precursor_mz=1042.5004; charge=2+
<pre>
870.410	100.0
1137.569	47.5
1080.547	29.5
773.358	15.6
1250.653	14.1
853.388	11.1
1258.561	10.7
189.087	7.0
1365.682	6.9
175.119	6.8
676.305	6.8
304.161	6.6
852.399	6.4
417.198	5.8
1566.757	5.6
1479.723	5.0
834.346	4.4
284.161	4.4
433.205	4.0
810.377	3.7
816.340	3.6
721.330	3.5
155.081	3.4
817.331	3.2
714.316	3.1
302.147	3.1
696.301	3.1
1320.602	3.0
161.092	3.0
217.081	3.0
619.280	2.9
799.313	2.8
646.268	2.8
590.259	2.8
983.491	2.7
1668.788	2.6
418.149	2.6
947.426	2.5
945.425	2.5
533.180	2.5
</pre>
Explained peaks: 155.081 int. GP; 161.092 a(2); 175.119 y(1); 189.087 b(2); 217.081 int. DT; 284.161 b(3)-H2O; 304.161 y(2); 417.198 b(4); 433.205 y(3); 619.280 y(4); 676.305 y(5); 696.301 int. PPGWEE; 773.358 y(6); 816.340 b(8)-H2O; 834.346 b(8); 852.399 y(7)-H2O; 853.388 y(7)-NH3; 870.410 y(7); 947.426 b(9); 983.491 y(8); 1080.547 y(9); 1137.569 y(10); 1250.653 y(11); 1365.682 y(12); 1479.723 y(13); 1566.757 y(14)
Assignment: TSLDTSNDLGPLPPGWEER [very strong, 99%]
PTMs: none | Monoisotopic mass: 2082.9858 Da | Explained intensity: 86% | Source protein: E3 ubiquitin-protein ligase NEDD4 (NEDD4, P46934) | Residues: 883-901 | Taxon: Homo sapiens | Observed mass: 2082.986 Da

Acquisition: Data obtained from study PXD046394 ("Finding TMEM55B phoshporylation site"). The sample originates from Homo sapiens. Protein digestion was performed with trypsin. The fragmentation method was HCD, and the measurements were made on Orbitrap Fusion Lumos.